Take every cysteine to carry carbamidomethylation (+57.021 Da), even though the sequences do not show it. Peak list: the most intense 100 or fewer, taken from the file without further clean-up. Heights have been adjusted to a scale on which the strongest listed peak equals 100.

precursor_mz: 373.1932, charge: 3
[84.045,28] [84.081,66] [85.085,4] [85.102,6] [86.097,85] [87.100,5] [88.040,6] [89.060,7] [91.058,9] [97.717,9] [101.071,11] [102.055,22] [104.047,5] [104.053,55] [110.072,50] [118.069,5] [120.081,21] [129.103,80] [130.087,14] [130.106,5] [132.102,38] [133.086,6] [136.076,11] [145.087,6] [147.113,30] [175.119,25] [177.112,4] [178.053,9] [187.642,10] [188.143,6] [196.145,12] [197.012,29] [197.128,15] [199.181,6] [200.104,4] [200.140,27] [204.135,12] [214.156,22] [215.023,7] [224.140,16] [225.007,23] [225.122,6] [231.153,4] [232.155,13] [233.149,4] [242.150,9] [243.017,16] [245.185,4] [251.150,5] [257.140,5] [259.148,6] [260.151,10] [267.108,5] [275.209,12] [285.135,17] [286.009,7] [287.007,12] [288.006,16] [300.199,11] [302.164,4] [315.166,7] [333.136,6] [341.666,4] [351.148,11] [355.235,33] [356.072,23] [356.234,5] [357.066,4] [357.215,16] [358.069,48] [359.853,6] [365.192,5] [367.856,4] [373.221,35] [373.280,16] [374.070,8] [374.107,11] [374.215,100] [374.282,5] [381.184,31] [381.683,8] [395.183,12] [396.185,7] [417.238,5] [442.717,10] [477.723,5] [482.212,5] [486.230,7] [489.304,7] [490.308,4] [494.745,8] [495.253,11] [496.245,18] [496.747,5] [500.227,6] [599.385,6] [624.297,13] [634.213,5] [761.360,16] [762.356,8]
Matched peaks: 84.045 is imm E-H2O, 84.081 is imm K-NH3, 85.085 is imm K-NH3 isotope, 88.040 is imm D, 101.071 is imm Q, 102.055 is imm E, 110.072 is imm H, 120.081 is imm F, 129.103 is y1-H2O, 130.087 is y1-NH3, 130.106 is y1-H2O isotope, 147.113 is y1, 187.642 is y3^2+, 257.140 is a2, 275.209 is y2, 285.135 is b2, 395.183 is b3-H2O, 477.723 is b8-NH3^2+, 482.212 is b4-H2O, 486.230 is b8^2+, 489.304 is y4, 490.308 is y4 isotope, 500.227 is b4
Potential peptides:
  HFQSEDVKK	secure, 99%
Calculated monoisotopic mass: 1116.5564 Da
Bonds covered: 6 of 8
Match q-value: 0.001
Neutral mass: 1116.558 Da
Residues whose order the peaks leave open: H1-F2, Q3-S4

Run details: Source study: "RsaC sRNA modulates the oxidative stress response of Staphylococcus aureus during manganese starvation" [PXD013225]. Source species: Staphylococcus aureus. Recorded for this sample: material: cytoplasmic proteins; method: label-free nanoLC-MS/MS. enzyme=trypsin.